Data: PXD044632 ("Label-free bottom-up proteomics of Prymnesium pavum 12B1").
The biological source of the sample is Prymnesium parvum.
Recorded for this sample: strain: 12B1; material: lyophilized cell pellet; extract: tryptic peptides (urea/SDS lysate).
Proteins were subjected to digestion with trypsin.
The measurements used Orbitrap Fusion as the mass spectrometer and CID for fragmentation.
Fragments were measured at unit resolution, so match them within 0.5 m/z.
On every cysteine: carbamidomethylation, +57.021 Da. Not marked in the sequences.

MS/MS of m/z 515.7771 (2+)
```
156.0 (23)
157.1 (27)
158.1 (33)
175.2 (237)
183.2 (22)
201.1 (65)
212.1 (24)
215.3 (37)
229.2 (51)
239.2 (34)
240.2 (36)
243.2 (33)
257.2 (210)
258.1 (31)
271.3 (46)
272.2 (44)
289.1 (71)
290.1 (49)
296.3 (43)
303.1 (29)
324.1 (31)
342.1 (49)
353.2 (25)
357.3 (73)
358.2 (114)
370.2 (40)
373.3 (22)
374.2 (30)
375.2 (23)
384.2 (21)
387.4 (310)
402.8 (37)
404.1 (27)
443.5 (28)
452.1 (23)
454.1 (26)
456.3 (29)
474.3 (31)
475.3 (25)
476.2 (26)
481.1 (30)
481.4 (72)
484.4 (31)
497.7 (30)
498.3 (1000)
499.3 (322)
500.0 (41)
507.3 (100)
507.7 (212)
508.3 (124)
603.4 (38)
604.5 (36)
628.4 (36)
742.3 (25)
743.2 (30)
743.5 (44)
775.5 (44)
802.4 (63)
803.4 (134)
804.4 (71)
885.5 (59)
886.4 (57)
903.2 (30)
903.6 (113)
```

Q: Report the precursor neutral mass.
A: It comes to 1029.540 Da, via (m/z − 1.00728) × 2.

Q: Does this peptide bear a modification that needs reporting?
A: Nope.

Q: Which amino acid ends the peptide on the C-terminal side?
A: Lysine (K)

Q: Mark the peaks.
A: 201.1 y_2-NH3, 229.2 a_2, 239.2 b_2-H2O, 240.2 b_2-NH3, 257.2 b_2, 271.3 y_3-H2O, 289.1 y_3, 357.3 a_3, 498.3 b_4, 499.3 b_4 isotope, 507.7 p-NH3++, 628.4 y_6-H2O, 742.3 b_6, 885.5 y_8-NH3

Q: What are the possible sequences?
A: KQQLEDAAK
Chance of being right: 90%

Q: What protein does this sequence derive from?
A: Eukaryotic translation initiation factor 3 subunit C (AB1Y20_020245, A0AB34JWN6), residues 470 to 478.

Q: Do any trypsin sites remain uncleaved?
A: The peptide has 1, after K1.